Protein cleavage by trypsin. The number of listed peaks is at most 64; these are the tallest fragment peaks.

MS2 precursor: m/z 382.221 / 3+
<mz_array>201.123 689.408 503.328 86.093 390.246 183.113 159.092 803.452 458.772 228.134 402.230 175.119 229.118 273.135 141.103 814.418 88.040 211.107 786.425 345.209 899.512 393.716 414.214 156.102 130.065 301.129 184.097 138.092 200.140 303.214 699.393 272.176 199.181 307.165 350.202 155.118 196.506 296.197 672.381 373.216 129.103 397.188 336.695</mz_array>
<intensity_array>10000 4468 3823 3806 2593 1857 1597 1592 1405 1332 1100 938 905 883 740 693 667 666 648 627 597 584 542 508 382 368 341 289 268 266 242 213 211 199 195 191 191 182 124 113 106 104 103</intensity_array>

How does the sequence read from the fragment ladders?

Precursor record: m/z 382.221 | charge 3+ | neutral mass 1143.641 Da.

y series, reading in from the C-terminus, initial value water plus a proton (19.018):
y1 175.119: +156.101 = R
y2 303.214: +128.095 = K
y3 390.246: +87.032 = S
y4 503.328: +113.082 = L/I
y5 689.408: +186.080 = W
y6 803.452: +114.044 = N
How far from the last y ion to MH+? 341.20 = residues left unassigned

These singly charged ions give only part of the sequence: [341.20 Da]NWLSKR. L is written for L/I.

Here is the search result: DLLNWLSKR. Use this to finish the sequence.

- DLL: calculated 341.195, observed 341.20
Total: 1143.640 Da calculated, 1143.641 Da from the precursor.

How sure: very high, 99%
Assignments:
a2	201.123
y5	689.408
y4	503.328
y3	390.246
immonium W	159.092
y6	803.452
y7^2	458.772
internal LN	228.134
y6^2	402.230
y1	175.119
b2	229.118
internal NW-CO	273.135
a1	88.040
b2-H2O	211.107
y6-NH3	786.425
y5^2	345.209
y7-NH3	899.512
y6-NH3^2	393.716
internal LNW	414.214
internal NW	301.129
internal LN-CO	200.140
y2	303.214
y5-NH3	672.381
y3-NH3	373.216
y5-NH3^2	336.695